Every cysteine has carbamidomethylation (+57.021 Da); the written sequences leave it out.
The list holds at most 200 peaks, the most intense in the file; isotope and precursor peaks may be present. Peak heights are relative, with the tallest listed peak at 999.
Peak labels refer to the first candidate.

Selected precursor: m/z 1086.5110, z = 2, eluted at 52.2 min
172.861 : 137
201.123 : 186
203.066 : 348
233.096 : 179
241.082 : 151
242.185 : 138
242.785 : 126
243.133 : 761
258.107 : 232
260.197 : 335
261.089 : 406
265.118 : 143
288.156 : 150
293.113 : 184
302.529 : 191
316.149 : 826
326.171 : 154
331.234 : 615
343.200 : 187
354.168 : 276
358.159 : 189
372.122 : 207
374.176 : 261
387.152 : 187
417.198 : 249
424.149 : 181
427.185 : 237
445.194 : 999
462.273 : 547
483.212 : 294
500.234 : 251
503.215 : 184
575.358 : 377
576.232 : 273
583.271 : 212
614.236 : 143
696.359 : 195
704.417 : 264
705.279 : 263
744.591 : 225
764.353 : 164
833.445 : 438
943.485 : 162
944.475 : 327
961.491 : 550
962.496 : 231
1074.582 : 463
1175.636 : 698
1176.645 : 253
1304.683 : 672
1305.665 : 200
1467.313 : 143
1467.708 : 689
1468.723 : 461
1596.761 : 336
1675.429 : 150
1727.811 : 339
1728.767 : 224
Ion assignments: 260.197: y2+ +LK, 331.234: y3+ +A, 462.273: y4+ +M, 575.358: y5+ +L, 833.445: y7+ +EE, 961.491: y8+ +Q, 1074.582: y9+ +L, 1175.636: y10+ +T, 1304.683: y11+ +E, 1596.761: y13+ +Q[Deamidated]Y, 1727.811: y14+ +M, 203.066: b2+ +SD, 316.149: b3+ +L, 445.194: b4+ +E, 576.232: b5+ +M, 705.279: b6+ +Q[Deamidated], 242.185: y2-H2O+, 943.485: y8-H2O+, 944.475: y8-NH3+, 427.185: b4-H2O+, 288.156: a3+, 417.198: a4+, 233.096: internal EM-CO, 243.133: internal LE, 258.107: internal QE, 261.089: internal EM, 265.118: internal Q[Deamidated]Y-CO, 293.113: internal Q[Deamidated]Y, 343.200: internal TLQ, 358.159: internal DLE, 374.176: internal LEM, 387.152: internal QEE, 500.234: internal LQEE, 503.215: internal LEMQ[Deamidated], 962.496: y8+ 13C, 1176.645: y10+ 13C
Candidate sequences:
1) SDLEMQ[Deamidated]YETLQEELMALK (prob. 0.99)
Mods: deamidation on Q6; Molecular formula: C93H150N20O35S2; Calculated mass: 2171.0014 Da; Precursor mass error: +2.8 ppm; Matched intensity: 72%; Bonds covered: 14 of 17; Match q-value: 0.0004; Protein: Keratin, type I cytoskeletal 9 (KRT9, P35527); Position in protein: 272-289; Organism: Homo sapiens; Neutral mass: 2171.007 Da; Residues the ladder does not order: S1-D2, L17-K18

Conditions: The specimen is from Toxoplasma gondii RH. Sample details: strain: RH TIR1; material: tachyzoites grown in human foreskin fibroblasts; genotype: parental (RHTIR1); treatment: no auxin (IAA); time: 48 h post-infection; extract: anti-HA immunoprecipitate. Digestion protease: trypsin. Instrument and fragmentation method: Q Exactive HF, HCD.